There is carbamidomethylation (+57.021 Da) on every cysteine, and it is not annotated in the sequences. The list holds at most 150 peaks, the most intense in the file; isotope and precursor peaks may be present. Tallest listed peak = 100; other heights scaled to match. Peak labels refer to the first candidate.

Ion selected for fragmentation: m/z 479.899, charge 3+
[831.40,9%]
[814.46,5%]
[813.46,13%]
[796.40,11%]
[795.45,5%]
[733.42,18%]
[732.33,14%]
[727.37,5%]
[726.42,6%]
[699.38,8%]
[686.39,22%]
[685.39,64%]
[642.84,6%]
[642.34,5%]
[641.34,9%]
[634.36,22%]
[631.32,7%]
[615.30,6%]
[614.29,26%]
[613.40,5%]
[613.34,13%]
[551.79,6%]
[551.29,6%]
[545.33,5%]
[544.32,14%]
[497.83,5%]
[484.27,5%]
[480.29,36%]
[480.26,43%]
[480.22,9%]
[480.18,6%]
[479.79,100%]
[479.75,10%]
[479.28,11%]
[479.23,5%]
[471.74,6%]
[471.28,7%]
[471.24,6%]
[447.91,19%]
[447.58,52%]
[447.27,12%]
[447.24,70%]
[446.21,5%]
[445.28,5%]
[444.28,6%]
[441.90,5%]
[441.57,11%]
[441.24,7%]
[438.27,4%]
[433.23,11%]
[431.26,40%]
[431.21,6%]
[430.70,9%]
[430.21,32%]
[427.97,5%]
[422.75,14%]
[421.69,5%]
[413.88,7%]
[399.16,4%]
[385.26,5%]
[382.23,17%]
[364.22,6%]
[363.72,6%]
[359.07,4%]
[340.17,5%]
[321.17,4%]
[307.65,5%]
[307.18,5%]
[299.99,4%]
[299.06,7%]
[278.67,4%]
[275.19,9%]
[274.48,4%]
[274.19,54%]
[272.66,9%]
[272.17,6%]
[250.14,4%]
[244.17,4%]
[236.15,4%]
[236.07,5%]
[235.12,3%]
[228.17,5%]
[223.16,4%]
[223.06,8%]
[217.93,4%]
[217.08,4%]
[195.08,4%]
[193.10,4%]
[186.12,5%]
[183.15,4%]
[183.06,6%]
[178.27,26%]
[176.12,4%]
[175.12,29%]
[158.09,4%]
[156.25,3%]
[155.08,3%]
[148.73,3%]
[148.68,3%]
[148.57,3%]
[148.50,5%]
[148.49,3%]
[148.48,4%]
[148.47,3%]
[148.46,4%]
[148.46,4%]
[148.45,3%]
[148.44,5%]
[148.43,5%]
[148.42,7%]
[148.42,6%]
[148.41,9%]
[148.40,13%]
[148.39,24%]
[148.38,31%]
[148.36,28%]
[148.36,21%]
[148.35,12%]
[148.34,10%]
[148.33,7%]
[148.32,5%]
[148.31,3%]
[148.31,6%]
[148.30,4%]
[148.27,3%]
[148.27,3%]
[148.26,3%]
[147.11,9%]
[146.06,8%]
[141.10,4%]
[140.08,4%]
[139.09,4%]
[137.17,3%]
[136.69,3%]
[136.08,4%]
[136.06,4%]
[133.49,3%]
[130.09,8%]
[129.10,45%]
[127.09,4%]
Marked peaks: 175.12: y1, 447.27: y4, 544.32: y5, 272.66: y5^2, 430.21: b4, 614.29: b6, 307.65: b6^2, 727.37: b7, 158.09: y1-17, 613.34: y6-98, 307.18: y6-98^2, 726.42: y7-98, 363.72: y7-98^2, 813.46: y8-98, 484.27: y10-98^2, 796.40: b8-98, 699.38: a7, 447.24: prec-98^3, 176.12: y1 M+1, 431.21: b4 M+1, 447.58: prec-98^3 M+1, 447.91: prec-98^3 M+2, 545.33: y5 M+1, 615.30: b6 M+1, 814.46: y8-98 M+1
Assignment: RSEGPSLS(ph)PSGKR, near certain, 99%
Formula: C55H97N20O23P
Calculated mass: 1436.6773 Da
Backbone bonds with an ion: 6 of 12
Measured neutral mass: 1436.675 Da
Order not fixed by the main ion series: R1-G4, P5-S6, S10-K12

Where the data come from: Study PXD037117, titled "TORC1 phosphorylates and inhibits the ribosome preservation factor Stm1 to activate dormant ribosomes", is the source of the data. Species listed for the study: Saccharomyces cerevisiae and Homo sapiens. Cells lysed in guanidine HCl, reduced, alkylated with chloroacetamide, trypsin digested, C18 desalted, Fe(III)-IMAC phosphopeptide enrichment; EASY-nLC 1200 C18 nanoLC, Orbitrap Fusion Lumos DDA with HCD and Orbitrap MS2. Sample details: extract: phosphopeptides (Fe(III)-IMAC enrichment). MS/MS acquired on Orbitrap Fusion Lumos.